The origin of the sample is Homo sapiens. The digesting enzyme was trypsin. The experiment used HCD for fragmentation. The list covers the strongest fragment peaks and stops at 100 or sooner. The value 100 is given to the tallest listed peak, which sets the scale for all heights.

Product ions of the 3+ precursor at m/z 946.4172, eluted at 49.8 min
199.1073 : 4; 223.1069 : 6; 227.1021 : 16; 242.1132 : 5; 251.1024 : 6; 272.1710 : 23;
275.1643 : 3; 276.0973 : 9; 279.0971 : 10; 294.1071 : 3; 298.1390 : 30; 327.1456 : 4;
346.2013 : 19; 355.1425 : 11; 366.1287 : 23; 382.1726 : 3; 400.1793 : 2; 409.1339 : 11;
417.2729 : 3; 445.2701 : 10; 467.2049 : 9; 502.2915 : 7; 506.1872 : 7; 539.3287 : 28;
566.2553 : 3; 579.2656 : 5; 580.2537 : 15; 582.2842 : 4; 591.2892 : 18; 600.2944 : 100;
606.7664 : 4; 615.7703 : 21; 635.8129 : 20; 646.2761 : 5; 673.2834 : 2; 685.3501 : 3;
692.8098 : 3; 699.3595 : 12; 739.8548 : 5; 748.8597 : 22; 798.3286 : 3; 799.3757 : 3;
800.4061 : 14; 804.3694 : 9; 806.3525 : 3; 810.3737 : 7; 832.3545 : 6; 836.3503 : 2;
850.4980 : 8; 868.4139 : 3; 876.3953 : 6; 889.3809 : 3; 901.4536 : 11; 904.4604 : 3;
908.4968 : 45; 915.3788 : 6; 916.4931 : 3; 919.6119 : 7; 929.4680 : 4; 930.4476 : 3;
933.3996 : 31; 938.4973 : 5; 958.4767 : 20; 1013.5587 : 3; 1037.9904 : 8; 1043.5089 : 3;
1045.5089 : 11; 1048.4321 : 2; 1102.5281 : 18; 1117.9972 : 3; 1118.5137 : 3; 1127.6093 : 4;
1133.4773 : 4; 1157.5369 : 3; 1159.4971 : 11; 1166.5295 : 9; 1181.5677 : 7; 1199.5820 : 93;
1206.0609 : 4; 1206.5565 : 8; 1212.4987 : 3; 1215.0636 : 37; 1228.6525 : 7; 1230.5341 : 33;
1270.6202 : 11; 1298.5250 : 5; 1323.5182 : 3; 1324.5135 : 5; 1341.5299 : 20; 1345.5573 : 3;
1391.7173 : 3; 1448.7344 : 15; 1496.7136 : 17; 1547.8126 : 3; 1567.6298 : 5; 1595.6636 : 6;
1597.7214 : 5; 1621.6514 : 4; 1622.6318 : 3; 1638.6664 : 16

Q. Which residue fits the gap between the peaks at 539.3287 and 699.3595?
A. The gap comes to 160.0308. The residue that fits is cysteine (C) with carbamidomethylation, residue mass 160.0306.

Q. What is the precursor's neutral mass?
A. Taking the proton mass 1.00728 off the m/z and then multiplying by 3 gives 2836.230 Da.

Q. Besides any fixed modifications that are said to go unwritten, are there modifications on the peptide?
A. Yes. To be listed: carbamylation on the N-terminus, carbamidomethylation on C6 and carbamidomethylation on C21.

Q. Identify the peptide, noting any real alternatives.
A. (carb)-SYDPPC(cam)PGHWTPEAPGSGTTC(cam)PGLPR, 0.99

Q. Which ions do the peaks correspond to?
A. 199.1073 (int(TP)) | 227.1021 (int(PE)) | 242.1132 (int(PGS)) | 251.1024 (int(YD-CO)) | 272.1710 (y2) | 276.0973 (b2-H2O) | 279.0971 (int(YD)) | 294.1071 (b2) | 298.1390 (int(PEA)) | 355.1425 (int(PPC(cam))) | 400.1793 (int(PGSGT)) | 409.1339 (b3) | 506.1872 (b4) | 539.3287 (y5) | 579.2656 (int(PGHWT)) | 591.2892 (y12-H2O^2) | 600.2944 (y12^2) | 635.8129 (y13^2) | 646.2761 (int(PPC(cam)PGH)) | 699.3595 (y6) | 739.8548 (y15-H2O^2) | 748.8597 (y15^2) | 800.4061 (y7) | 810.3737 (y23^3) | 901.4536 (y8) | 958.4767 (y9) | 1037.9904 (y20^2) | 1045.5089 (y10) | 1102.5281 (y11) | 1117.9972 (y21^2) | 1166.5295 (y22^2) | 1181.5677 (y12-H2O) | 1199.5820 (y12) | 1206.0609 (y23-H2O^2) | 1206.5565 (y23-H2O^2 M+1) | 1215.0636 (y23^2) | 1270.6202 (y13) | 1323.5182 (b11-H2O) | 1341.5299 (b11) | 1496.7136 (y15) | 1567.6298 (b13) | 1638.6664 (b14)